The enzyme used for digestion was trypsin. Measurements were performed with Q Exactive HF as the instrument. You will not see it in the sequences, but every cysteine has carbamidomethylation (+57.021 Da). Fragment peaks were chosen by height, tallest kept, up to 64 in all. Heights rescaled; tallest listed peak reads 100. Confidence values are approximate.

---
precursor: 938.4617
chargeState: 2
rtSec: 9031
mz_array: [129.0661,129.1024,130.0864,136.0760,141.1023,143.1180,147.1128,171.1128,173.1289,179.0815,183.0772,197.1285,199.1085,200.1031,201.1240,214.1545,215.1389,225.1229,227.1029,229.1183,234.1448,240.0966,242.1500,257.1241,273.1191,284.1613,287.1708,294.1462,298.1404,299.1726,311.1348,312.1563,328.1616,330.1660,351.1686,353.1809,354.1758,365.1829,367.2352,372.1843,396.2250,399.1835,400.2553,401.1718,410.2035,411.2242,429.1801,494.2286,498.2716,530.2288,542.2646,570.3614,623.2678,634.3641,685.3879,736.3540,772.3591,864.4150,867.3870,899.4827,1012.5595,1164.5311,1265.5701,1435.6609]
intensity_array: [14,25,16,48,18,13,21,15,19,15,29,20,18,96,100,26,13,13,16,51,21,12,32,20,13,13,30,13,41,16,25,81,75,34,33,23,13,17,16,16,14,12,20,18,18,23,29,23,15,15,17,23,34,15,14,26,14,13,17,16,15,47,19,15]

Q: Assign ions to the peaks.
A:
147.11  y1
234.14  y2
365.18  y3
494.23  y4
623.27  y5
736.35  y6
867.39  y7
1164.53  y10
1265.57  y11
1435.66  y13
200.10  b2
328.16  b3
498.27  b5
129.10  y1-H2O
130.09  y1-NH3
183.08  b2-NH3
311.13  b3-NH3
298.14  int. PEA
299.17  int. QLG
429.18  int. PEAM
542.26  int. PEAMI

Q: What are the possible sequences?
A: AQQLGITPEAMIEEMSK (99%)

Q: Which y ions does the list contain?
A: y1, y2, y3, y4, y5, y6, y7, y10, y11 and y13.